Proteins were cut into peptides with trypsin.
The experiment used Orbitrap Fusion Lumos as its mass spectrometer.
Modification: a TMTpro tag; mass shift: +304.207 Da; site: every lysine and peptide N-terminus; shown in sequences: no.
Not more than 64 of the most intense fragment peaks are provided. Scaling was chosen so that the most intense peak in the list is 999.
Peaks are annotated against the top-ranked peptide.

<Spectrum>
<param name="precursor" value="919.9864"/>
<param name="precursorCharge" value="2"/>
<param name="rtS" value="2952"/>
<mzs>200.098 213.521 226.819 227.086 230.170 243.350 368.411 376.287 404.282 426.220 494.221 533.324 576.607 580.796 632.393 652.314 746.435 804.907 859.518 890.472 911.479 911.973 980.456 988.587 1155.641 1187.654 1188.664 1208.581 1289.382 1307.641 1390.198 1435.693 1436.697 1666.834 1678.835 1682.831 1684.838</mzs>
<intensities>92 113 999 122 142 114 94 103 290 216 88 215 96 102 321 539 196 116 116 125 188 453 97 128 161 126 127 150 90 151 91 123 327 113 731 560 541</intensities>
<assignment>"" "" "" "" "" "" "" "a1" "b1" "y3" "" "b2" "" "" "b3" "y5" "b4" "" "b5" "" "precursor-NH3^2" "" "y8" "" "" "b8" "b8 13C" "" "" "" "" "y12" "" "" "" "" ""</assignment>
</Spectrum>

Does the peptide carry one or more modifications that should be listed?
No modification to report.

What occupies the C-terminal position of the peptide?
Arginine, written R.

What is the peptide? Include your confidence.
VEVNLQAEPEHNR
Estimated probability: 99%

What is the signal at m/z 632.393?
m/z 632.393 represents b3, namely the first 3 residues (VEV), charge 1+.

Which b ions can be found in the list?
b1, b2, b3, b4, b5 and b8.

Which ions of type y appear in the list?
y3, y5, y8 and y12.